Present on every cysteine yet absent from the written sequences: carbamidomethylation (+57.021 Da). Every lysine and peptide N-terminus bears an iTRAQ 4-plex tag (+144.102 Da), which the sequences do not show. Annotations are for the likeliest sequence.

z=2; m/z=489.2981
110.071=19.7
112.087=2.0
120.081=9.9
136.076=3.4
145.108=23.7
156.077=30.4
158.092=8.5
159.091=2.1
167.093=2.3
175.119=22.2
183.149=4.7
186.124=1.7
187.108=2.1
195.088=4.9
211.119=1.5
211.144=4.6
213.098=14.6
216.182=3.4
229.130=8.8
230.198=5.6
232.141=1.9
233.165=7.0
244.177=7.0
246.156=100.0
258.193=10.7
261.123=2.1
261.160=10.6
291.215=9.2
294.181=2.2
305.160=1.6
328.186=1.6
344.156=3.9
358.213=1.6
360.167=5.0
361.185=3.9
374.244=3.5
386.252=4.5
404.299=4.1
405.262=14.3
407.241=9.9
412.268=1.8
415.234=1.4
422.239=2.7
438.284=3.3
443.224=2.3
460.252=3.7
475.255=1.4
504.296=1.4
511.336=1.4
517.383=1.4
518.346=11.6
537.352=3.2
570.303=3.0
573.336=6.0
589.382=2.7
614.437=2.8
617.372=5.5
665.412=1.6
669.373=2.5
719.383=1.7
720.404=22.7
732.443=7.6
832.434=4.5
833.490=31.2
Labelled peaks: 112.087 (immonium R-NH3), 120.081 (immonium F), 145.108 (tag ion), 158.092 (y1-NH3), 175.119 (y1), 229.130 (y2-NH3), 230.198 (a1), 233.165 (internal FI-CO), 246.156 (y2), 258.193 (b1), 261.160 (internal FI), 328.186 (internal IVD), 344.156 (y3-NH3), 361.185 (y3), 405.262 (b2), 443.224 (y4-NH3), 460.252 (y4), 475.255 (internal FIVD), 518.346 (b3), 573.336 (y5), 720.404 (y6), 732.443 (b5)
Peptide matches:
#1 LFIVDAR: 99%
PTMs: only the fixed ones; Formula: C43[13C]3H76N11[15N]O11; Calculated monoisotopic mass: 976.5828 Da; Error: -1.1 ppm; Neutral mass: 976.582 Da; Residues whose order the peaks leave open: none

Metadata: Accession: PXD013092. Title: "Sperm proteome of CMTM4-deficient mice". Derived from Mus musculus. Sample conditions: material: sperm; itraq mix: Cmtm4 knockout and wild type. Proteins were subjected to digestion with trypsin. Instrument for these spectra: Q Exactive.